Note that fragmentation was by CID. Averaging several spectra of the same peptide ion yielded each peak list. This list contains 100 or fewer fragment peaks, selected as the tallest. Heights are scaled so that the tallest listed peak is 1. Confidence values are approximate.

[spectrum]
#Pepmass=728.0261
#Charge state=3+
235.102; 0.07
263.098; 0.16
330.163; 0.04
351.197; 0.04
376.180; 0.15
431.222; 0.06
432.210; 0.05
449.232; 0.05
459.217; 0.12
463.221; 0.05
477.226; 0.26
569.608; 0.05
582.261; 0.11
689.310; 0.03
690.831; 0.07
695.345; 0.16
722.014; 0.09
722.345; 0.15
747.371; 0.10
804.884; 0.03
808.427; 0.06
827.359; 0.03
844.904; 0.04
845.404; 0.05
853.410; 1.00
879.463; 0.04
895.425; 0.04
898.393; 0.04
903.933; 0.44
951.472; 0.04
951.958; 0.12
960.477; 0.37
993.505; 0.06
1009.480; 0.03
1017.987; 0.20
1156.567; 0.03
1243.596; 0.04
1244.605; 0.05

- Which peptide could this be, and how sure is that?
  FDLTPDIHSYNALLC(+57.02)AFGK
Match confidence: confident, 99%

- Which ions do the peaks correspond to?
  {"y3": 351.197, "y5": 582.261, "y6": 695.345, "y7": 808.427, "y8": 879.463, "y9": 993.505, "y10": 1156.567, "y11": 1243.596, "y12(2+)": 690.831, "y13(2+)": 747.371, "y14(2+)": 804.884, "y15(2+)": 853.410, "y16(2+)": 903.933, "y17(2+)": 960.477, "y18(2+)": 1017.987, "b2": 263.098, "b3": 376.180, "b4": 477.226, "b6": 689.310, "y15-NH3(2+)": 844.904, "y16-NH3(2+)": 895.425, "y17-H2O(2+)": 951.472, "y17-NH3(2+)": 951.958, "b4-H2O": 459.217, "a2": 235.102, "a4": 449.232, "precursor-H2O(3+)": 722.014, "precursor-NH3(3+)": 722.345, "int. DLT": 330.163, "int. PDIH": 463.221, "y15-NH3(2+) isotope": 845.404, "y11 isotope": 1244.605}

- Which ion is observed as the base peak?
  Peak at m/z 853.410, assigned y15(2+): the last 15 residues (PDIHSYNALLCAFGK), charge 2+.

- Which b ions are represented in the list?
  b2, b3, b4 and b6.

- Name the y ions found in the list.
  y3, y5, y6, y7, y8, y9, y10, y11, y12, y13, y14, y15, y16, y17 and y18.

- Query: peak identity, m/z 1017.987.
  You are looking at y18(2+) at m/z 1017.987, which corresponds to the last 18 residues (DLTPDIHSYNALLCAFGK), charge 2+.